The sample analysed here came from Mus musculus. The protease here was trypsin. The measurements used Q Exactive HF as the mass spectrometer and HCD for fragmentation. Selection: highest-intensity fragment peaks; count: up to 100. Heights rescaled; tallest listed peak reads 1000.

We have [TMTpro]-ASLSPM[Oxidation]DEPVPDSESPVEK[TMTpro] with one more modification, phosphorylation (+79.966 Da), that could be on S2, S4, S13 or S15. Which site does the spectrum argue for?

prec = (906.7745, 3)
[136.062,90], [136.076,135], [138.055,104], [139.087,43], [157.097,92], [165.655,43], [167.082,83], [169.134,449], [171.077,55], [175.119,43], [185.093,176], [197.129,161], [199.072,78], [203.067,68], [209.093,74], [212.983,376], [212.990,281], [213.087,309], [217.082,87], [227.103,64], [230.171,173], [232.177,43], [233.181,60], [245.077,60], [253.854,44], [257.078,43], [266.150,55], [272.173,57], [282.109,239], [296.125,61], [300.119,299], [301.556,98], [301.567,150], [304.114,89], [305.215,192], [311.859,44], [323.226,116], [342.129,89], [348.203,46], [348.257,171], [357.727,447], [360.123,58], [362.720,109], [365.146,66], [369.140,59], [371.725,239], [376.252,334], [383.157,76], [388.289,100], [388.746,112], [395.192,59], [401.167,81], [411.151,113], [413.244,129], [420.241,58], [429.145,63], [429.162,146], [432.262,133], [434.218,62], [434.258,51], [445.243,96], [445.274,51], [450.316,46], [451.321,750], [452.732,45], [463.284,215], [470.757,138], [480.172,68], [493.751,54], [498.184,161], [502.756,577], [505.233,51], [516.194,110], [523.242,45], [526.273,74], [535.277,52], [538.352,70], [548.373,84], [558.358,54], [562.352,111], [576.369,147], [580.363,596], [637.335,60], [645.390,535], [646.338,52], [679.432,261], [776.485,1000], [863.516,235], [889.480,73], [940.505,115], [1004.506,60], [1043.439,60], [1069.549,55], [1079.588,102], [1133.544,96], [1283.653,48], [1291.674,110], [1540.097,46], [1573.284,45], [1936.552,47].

The modification is on S4: [TMTpro]-ASLS[Phospho]PM[Oxidation]DEPVPDSESPVEK[TMTpro]. S4 accounts for b2 at 463.284 and b3 at 576.369, which S2 cannot do. A fit to y9++ at 646.338, y7 at 1079.588 and y9 at 1291.674 is obtained with S4 and not with S13. y5++ at 432.262, y5 at 863.516 and y9 at 1291.674 will fit S4 but will not fit S15.

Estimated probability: 99%
Marked peaks: 282.109 int PDS-H2O, 300.119 int PDS, 304.114 int SES, 305.215 cleaved tag, 342.129 int DEP, 348.257 a1, 360.123 int PM[Oxidation]D, 376.252 b1, 388.746 y4++, 401.167 int SESP, 429.162 int PDSE, 432.262 y5++, 445.274 b2-H2O, 451.321 y1, 463.284 b2, 516.194 int PDSES, 548.373 a3, 558.358 b3-H2O, 562.352 y2-H2O, 576.369 b3, 580.363 y2, 637.335 y9-H2O++, 645.390 b4-H3PO4, 646.338 y9++, 679.432 y3, 776.485 y4, 863.516 y5, 889.480 b6-H3PO4, 1004.506 b7-H3PO4, 1079.588 y7, 1133.544 b8-H3PO4, 1291.674 y9